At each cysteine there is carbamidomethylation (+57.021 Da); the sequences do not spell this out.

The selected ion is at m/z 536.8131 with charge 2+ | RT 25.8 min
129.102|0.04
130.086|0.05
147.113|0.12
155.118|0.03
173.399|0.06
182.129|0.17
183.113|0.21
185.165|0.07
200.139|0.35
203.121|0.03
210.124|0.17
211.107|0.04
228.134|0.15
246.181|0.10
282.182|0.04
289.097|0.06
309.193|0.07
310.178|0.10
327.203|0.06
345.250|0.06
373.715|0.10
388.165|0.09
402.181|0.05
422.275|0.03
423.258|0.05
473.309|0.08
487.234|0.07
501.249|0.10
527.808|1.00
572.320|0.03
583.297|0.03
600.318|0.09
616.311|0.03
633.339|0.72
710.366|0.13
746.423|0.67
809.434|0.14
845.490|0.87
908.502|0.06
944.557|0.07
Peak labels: 527.808 (p-H2O^2); 845.490 (y7); 633.339 (y5); 746.423 (y6); 200.139 (a2); 210.124 (b2-H2O); 228.134 (b2); 809.434 (b7-H2O); 710.366 (b6-H2O); 147.113 (y1); 310.178 (b3-NH3); 373.715 (y6^2); 246.181 (y2); 501.249 (int. VICQ); 388.165 (int. CQV); 600.318 (b5); 473.309 (y4); 309.193 (b3-H2O); 944.557 (y8); 487.234 (int. CQVV); 327.203 (b3); 908.502 (b8-H2O); 345.250 (y3); 289.097 (int. CQ); 423.258 (b4-NH3); 130.086 (y1-NH3); 402.181 (int. ICQ); 129.102 (y1-H2O); 211.107 (b2-NH3); 616.311 (y5-NH3); 583.297 (b5-NH3); 422.275 (b4-H2O); 572.320 (a5)
Call: QVVICQVVK
Confidence: almost certain, 99%
Elemental formula: C47H85N13O13S; Calculated monoisotopic mass: 1071.6111 Da; Backbone bonds with an ion: 8 of 8; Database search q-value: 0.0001; Source protein: Ribonuclease G (rng, A0A0D8FY37); Protein positions: 199-207; Measured neutral mass: 1071.612 Da

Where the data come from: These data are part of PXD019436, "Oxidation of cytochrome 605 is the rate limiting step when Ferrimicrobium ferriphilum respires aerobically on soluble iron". The sample was taken from Ferrimicrobium acidiphilum DSM 19497. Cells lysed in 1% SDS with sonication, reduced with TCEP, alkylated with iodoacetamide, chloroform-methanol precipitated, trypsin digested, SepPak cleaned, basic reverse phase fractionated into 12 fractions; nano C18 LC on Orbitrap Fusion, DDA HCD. Conditions of this sample: run type: fraction series; strain: DSM 19497; material: cells; fraction: basic reverse phase fraction 08. For digestion, trypsin was used. The measurements used Orbitrap Fusion as the mass spectrometer and HCD for fragmentation.